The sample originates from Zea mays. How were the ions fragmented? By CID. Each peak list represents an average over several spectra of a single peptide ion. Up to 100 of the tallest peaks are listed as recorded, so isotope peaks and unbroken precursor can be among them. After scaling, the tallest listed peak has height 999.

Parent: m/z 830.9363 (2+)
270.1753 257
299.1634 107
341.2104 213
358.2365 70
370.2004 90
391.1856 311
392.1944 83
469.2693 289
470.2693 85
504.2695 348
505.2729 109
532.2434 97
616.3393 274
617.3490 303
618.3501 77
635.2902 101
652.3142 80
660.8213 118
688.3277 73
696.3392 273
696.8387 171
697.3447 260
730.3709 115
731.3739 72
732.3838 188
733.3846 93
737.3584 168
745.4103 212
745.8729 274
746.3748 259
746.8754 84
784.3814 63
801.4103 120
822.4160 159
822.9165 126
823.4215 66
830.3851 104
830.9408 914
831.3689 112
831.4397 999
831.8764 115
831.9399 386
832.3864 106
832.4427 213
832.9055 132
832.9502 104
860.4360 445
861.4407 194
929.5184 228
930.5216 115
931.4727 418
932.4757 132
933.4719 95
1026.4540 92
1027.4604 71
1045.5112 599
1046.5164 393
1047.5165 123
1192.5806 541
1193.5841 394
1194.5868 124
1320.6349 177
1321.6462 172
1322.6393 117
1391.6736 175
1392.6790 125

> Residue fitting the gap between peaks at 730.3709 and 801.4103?
Spacing 71.0394 -> alanine (A), residue mass 71.0371.

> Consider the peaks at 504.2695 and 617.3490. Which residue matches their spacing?
Observed difference: 113.0795. Matching residue: leucine or isoleucine (L/I). Residue mass: 113.0841.

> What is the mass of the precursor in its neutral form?
Take the m/z, subtract 1.00728, multiply what remains by 2, and you get 1659.858 Da.

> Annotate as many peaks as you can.
y3 391.1856; y4 504.2695; y5 617.3490; y6 745.4103; y7 860.4360; y8 931.4727; y9 1045.5112; y10 1192.5806; y11 1320.6349; y11 2+ 660.8213; y12 1391.6736; y12 2+ 696.3392; y13 2+ 745.8729; b3 270.1753; b4 341.2104; b5 469.2693; b6 616.3393; b7 730.3709; b8 801.4103; y11-NH3 2+ 652.3142; y13-NH3 2+ 737.3584; b8-NH3 784.3814; parent-NH3 2+ 822.4160; int. VAQ 299.1634; y3 13C 392.1944; b5 13C 470.2693; y4 13C 505.2729; y5 13C 618.3501; y12 2+ 13C 696.8387; y12 2+ 13C2 697.3447; b7 13C 731.3739; y13 2+ 13C 746.3748; y13 2+ 13C2 746.8754; parent-NH3 2+ 13C 822.9165; parent-NH3 2+ 13C2 823.4215; y7 13C 861.4407; y8 13C 932.4757; y8 13C2 933.4719; y9 13C 1046.5164; y9 13C2 1047.5165; y10 13C 1193.5841; y10 13C2 1194.5868; y11 13C 1321.6462; y11 13C2 1322.6393; y12 13C 1392.6790

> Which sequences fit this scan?
* AVVAQFNADQLLTDR (99%)